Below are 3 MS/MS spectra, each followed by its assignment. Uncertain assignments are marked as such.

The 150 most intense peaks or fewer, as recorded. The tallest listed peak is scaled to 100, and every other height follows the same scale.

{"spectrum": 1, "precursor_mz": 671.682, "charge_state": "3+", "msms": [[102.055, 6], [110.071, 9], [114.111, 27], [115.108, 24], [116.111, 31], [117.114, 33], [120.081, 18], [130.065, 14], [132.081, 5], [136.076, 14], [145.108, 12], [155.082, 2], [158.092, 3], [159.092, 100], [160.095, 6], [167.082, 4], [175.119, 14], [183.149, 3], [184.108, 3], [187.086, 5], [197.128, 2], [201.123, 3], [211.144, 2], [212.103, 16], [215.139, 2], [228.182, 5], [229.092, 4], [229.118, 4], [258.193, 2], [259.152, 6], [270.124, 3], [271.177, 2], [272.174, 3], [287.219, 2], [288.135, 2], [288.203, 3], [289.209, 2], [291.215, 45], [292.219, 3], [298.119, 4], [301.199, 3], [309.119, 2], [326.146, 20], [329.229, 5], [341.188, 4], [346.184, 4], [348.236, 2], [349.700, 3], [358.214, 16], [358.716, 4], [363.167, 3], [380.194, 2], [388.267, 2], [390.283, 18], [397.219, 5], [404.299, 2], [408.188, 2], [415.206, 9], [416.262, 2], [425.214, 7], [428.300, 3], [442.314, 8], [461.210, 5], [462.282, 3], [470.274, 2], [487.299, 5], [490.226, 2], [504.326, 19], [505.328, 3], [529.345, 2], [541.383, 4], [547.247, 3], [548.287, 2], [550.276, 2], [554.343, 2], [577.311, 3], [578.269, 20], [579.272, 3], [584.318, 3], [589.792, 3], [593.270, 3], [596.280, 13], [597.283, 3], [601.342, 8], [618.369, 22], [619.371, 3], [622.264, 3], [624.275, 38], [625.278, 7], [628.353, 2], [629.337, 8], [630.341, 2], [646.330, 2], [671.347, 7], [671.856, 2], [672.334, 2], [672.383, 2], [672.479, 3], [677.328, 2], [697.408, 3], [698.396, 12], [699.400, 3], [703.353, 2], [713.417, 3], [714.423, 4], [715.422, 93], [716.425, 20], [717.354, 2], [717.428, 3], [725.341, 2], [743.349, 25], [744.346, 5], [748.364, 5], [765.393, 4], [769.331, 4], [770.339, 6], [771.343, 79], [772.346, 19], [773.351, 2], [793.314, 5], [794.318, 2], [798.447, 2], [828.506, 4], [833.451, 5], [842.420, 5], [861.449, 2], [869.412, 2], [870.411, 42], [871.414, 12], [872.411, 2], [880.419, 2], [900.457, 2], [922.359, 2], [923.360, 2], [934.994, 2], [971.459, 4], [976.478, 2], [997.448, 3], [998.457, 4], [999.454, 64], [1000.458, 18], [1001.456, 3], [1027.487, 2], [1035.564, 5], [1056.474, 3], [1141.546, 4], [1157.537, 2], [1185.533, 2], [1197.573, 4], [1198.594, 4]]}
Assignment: [iTRAQ4plex]-NSS[Formyl]YFVEWIPNNVK[iTRAQ4plex]
Est. probability: 0.65
Neutral mass: 2012.024 Da
Fragment matches: 102.055 (imm(E)); 114.111 (reporter ion); 115.108 (reporter ion); 116.111 (reporter ion); 117.114 (reporter ion); 120.081 (imm(F)); 136.076 (imm(Y)); 145.108 (tag ion); 159.092 (imm(W)); 160.095 (imm(W) isotope); 183.149 (int IP-CO); 184.108 (int PN-CO); 201.123 (int VE-CO); 211.144 (int IP); 212.103 (int PN); 229.092 (int NN); 229.118 (int VE); 259.152 (b_1); 291.215 (y_1); 292.219 (y_1 isotope); 326.146 (int PNN); 346.184 (b_2); 349.700 (y_5-NH3++); 358.214 (y_5++); 358.716 (y_5++ isotope); 390.283 (y_2); 425.214 (int PNNV); 461.210 (b_3); 487.299 (y_3-NH3); 504.326 (y_3); 505.328 (y_3 isotope); 596.280 (a_4); 597.283 (a_4 isotope); 601.342 (y_4-NH3); 618.369 (y_4); 619.371 (y_4 isotope); 624.275 (b_4); 625.278 (b_4 isotope); 698.396 (y_5-NH3); 699.400 (y_5-NH3 isotope); 715.422 (y_5); 716.425 (y_5 isotope); 717.428 (y_5 2nd isotope); 743.349 (a_5); 744.346 (a_5 isotope); 771.343 (b_5); 772.346 (b_5 isotope); 773.351 (b_5 2nd isotope); 828.506 (y_6); 842.420 (a_6); 870.411 (b_6); 871.414 (b_6 isotope); 872.411 (b_6 2nd isotope); 971.459 (a_7); 999.454 (b_7); 1000.458 (b_7 isotope); 1001.456 (b_7 2nd isotope); 1157.537 (a_8); 1185.533 (b_8)

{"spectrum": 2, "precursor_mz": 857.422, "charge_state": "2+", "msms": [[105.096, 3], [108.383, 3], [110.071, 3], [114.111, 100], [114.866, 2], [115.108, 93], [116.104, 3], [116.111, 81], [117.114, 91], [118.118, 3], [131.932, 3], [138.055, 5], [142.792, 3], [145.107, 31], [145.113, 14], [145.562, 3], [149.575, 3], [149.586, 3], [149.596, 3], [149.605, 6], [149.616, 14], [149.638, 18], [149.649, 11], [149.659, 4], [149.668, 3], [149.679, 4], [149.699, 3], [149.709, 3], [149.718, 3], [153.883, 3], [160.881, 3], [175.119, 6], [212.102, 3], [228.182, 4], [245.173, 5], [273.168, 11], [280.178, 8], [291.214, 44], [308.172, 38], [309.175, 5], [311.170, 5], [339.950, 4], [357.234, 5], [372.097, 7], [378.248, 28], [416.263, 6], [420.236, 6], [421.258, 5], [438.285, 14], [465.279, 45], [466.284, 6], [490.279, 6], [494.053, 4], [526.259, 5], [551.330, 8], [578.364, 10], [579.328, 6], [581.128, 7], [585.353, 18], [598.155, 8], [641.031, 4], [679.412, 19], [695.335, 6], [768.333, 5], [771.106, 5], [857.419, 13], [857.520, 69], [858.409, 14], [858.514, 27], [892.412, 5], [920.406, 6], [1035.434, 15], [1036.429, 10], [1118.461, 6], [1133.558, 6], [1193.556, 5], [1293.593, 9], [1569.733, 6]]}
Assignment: [iTRAQ4plex]-YIC[Carbamidomethyl]D[Dehydrated]NQDTISSK[iTRAQ4plex]
Est. probability: 0.85
Mods: an iTRAQ 4-plex tag on the N-terminus, carbamidomethylation on C3, dehydration on D4 and an iTRAQ 4-plex tag on K12; Protein match: Albumin (ALB, P02769); Species: Bos taurus; Neutral mass: 1712.829 Da; Residues the ladder does not order: D4-Q6
Fragment matches: 114.111 (reporter ion); 115.108 (reporter ion); 116.104 (reporter ion); 116.111 (reporter ion); 117.114 (reporter ion); 118.118 (reporter ion isotope); 280.178 (a_1); 291.214 (y_1); 308.172 (b_1); 309.175 (b_1 isotope); 372.097 (int C[Carbamidomethyl]D[Dehydrated]N); 378.248 (y_2); 421.258 (b_2); 465.279 (y_3); 466.284 (y_3 isotope); 578.364 (y_4); 679.412 (y_5); 857.419 (p++); 892.412 (a_6); 920.406 (b_6); 1035.434 (b_7); 1036.429 (b_7 isotope); 1118.461 (b_8-H2O); 1133.558 (y_9); 1293.593 (y_10)

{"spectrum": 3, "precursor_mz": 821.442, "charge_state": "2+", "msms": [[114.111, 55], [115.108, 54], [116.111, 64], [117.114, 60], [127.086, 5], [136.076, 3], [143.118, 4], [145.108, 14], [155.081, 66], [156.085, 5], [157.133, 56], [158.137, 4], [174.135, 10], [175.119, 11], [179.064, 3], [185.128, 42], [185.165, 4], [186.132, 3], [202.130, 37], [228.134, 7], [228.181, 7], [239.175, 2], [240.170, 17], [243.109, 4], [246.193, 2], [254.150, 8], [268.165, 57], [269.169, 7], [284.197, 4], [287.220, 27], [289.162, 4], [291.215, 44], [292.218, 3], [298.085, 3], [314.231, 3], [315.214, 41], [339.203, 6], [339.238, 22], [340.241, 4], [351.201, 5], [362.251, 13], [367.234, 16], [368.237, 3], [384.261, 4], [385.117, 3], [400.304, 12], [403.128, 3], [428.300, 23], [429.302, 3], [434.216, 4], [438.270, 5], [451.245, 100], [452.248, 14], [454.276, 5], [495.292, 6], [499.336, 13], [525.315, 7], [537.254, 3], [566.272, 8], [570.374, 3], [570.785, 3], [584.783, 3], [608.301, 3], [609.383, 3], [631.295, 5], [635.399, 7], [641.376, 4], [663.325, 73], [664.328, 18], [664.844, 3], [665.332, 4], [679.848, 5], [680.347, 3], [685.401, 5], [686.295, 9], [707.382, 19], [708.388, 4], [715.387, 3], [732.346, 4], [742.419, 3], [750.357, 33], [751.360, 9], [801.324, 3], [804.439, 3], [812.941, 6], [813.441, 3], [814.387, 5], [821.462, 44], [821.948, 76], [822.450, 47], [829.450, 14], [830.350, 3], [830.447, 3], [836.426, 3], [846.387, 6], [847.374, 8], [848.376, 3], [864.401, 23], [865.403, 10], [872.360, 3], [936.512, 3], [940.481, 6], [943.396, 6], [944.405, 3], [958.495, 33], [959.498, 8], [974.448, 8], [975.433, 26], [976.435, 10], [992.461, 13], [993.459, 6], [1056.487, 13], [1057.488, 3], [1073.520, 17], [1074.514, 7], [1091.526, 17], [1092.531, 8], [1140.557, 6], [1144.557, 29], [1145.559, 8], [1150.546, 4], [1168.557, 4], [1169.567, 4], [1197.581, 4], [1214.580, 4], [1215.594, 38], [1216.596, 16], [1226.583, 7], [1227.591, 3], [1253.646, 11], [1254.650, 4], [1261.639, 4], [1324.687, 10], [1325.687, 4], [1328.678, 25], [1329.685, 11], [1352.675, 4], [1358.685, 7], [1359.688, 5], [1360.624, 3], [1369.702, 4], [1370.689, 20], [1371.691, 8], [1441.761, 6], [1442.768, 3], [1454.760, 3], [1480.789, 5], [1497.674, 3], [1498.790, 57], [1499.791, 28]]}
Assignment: AIVPGIVQNSPDC[Carbamidomethyl]K[iTRAQ4plex]
Est. probability: 0.99
Mods: carbamidomethylation on C13 and an iTRAQ 4-plex tag on K14; Protein match: L-lactate dehydrogenase C chain (Ldhc, P00342); Species: Mus musculus; Neutral mass: 1640.869 Da; Residues the ladder does not order: A1-I2
Fragment matches: 114.111 (reporter ion); 115.108 (reporter ion); 116.111 (reporter ion); 117.114 (reporter ion); 145.108 (tag ion); 157.133 (a_2); 158.137 (a_2 isotope); 185.128 (b_2); 186.132 (b_2 isotope); 254.150 (int VPG); 268.165 (int PGI); 269.169 (int PGI isotope); 284.197 (b_3); 291.215 (y_1); 292.218 (y_1 isotope); 367.234 (int IVPG); 368.237 (int IVPG isotope); 434.216 (y_2-NH3); 438.270 (b_5); 451.245 (y_2); 452.248 (y_2 isotope); 495.292 (int PGIVQ); 566.272 (y_3); 663.325 (y_4); 664.328 (y_4 isotope); 665.332 (y_4 2nd isotope); 679.848 (y_11++); 680.347 (y_11++ isotope); 732.346 (y_5-H2O); 750.357 (y_5); 751.360 (y_5 isotope); 846.387 (y_6-H2O); 847.374 (y_6-NH3); 848.376 (y_6-NH3 isotope); 864.401 (y_6); 865.403 (y_6 isotope); 974.448 (y_7-H2O); 975.433 (y_7-NH3); 976.435 (y_7-NH3 isotope); 992.461 (y_7); 993.459 (y_7 isotope); 1073.520 (y_8-H2O); 1074.514 (y_8-H2O isotope); 1091.526 (y_8); 1092.531 (y_8 isotope); 1261.639 (y_10); 1358.685 (y_11); 1359.688 (y_11 isotope)

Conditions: Sample: Mus musculus. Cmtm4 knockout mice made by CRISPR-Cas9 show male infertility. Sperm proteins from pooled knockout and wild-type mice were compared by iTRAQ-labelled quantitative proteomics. Conditions of this sample: material: sperm; itraq mix: Cmtm4 knockout and wild type. The proteins were cleaved with trypsin. Mass spectrometer: Q Exactive.